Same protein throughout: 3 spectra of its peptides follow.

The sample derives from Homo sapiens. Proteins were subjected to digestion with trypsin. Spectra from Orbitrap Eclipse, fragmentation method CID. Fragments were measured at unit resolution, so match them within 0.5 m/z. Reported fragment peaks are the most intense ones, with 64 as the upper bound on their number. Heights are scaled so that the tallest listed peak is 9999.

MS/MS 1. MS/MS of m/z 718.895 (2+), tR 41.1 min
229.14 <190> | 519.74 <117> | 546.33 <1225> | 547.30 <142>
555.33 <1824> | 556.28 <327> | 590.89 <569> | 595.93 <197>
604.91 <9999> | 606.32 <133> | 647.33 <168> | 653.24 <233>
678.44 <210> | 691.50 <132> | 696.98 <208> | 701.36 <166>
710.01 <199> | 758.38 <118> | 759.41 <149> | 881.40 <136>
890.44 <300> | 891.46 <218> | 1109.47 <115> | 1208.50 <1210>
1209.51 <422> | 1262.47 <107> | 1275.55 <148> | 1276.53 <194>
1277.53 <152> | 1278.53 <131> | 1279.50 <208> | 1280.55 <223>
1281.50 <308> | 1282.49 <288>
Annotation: b10(2+) 604.91, b9(2+) or y6-18 555.33, b9-18(2+) 546.33, b10 1208.50, b10+i 1209.51, b3 653.24, b9 1109.47
Call: (tmtpro)-HNPGGPSSAVPL
Reliability: 0.99

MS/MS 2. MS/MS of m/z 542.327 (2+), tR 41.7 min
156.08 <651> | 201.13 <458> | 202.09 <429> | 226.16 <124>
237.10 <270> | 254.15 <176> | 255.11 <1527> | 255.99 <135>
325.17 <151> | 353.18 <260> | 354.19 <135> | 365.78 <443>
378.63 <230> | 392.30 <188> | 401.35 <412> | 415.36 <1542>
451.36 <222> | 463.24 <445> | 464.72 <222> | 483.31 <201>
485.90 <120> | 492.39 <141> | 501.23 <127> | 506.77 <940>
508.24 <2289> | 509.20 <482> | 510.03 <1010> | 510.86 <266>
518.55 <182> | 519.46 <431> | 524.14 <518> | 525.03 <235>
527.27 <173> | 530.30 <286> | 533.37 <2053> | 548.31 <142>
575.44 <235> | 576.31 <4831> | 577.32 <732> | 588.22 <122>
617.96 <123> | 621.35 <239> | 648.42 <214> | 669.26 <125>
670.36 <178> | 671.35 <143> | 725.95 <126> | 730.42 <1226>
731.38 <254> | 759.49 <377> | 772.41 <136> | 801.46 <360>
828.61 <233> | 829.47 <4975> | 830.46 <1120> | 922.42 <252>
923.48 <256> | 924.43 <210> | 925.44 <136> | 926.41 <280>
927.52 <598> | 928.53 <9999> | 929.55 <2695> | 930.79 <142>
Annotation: b7 928.53, b6 829.47, b3 576.31, b7+i 929.55, y5 508.24, parent-18(2+) 533.37, y2 255.11, b5 730.42, b6+i 830.46, b3+i 577.32, y1 156.08, y5+i 509.20, b2 463.24, a6 801.46, y2-18 237.10, b5+i 731.38, y6 621.35
Call: (tmtpro)-SALPGVVH
Reliability: 0.99

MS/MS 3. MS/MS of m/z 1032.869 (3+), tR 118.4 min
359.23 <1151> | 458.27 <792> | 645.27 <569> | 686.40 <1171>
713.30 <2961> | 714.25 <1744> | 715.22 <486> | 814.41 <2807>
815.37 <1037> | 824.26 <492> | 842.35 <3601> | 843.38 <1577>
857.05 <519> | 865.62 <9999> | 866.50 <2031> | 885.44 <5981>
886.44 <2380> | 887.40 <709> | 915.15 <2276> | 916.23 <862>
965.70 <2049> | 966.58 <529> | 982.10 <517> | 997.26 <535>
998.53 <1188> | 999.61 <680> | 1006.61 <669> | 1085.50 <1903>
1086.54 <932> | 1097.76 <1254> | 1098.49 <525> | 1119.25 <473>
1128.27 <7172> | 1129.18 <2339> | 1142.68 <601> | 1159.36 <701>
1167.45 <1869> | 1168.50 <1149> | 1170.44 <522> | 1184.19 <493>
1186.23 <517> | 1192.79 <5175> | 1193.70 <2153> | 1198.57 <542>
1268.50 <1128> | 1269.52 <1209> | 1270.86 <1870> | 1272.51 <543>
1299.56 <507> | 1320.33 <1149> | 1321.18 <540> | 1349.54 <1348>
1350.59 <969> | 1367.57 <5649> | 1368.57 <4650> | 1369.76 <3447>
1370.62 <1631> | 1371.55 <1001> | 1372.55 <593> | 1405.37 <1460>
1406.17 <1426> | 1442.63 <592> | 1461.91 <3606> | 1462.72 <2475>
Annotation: y16(2+) 865.62, y21(2+) 1128.27, y8 885.44, b13 1367.57, y22(2+) 1192.79, b13+i 1368.57, b28(2+) 1461.91, b8 842.35, b7 713.30, y7 814.41, y8+i 886.44, y17(2+) 915.15, y18(2+) 965.70, y10 1085.50, y24(2+) 1270.86, b11 1167.45, b7+i 714.25, b8+i 843.38, b27(2+) 1405.37, b13-18 1349.54, b21-18(2+) 1097.76, y9 998.53, y6 686.40, y3 359.23, b11+i 1168.50, b25(2+) 1320.33, b12 1268.50, y7+i 815.37, b13-18+i 1350.59, y10+i 1086.54, y4 458.27, y9+i 999.61, b19(2+) 1006.61, y11 1198.57, b8-18 824.26
Call: AWDLAGVEPDITVPM(ox)SEALSIAQDIVALR
Reliability: 0.90
Other candidates: AWDLAGVEPDITVP(ox)MSEALSIAQDIVALR, 0.10

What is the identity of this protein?
Retinol-binding protein 3 (RBP3, P10745).

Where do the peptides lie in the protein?
SALPGVVH (324-331), HNPGGPSSAVPL (480-491), AWDLAGVEPDITVPMSEALSIAQDIVALR (906-934).

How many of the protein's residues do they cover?
49 of 1247 residues; coverage 4%.